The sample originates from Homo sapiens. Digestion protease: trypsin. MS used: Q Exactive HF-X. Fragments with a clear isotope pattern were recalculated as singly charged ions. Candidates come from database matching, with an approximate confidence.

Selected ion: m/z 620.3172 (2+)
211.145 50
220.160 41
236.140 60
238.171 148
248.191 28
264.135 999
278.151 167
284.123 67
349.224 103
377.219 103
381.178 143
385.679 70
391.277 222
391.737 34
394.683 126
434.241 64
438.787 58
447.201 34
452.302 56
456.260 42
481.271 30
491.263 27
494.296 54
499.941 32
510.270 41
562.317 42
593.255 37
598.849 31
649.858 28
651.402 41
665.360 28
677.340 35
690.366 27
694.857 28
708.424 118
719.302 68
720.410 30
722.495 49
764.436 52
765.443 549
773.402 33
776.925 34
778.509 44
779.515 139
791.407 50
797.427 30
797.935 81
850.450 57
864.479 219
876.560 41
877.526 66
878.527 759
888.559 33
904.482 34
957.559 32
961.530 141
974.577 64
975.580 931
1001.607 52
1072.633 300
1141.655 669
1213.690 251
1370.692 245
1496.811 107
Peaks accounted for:
- y2, 238.171
- y4, 452.302
- y6, 651.402
- y7, 708.424
- y8, 765.443
- y9, 878.527
- y10, 975.580
- y11, 1072.633
- y2-H2O, 220.160
- b3-H3PO4, 264.135
- b4-H3PO4, 377.219
- b5-H3PO4, 434.241
- b6-H3PO4, 491.263
- b9-H3PO4, 791.407
- PL internal, 211.145
Ranked matches:
1) S[Phospho]PPLGGAQTISK[Label:2H(4)] (prob. 0.99)
Calculated monoisotopic mass: 1238.6210 Da
Error: -0.9 ppm
Intensity explained: 51%
Bond coverage: 8 of 11
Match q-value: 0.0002
From protein: Friend leukemia integration 1 transcription factor (FLI1, Q01543)
Protein positions: 241-252
Protein's organism: Homo sapiens
Neutral mass: 1238.620 Da
Order not fixed by the main ion series: A7-Q8, T9-I10, S11-K12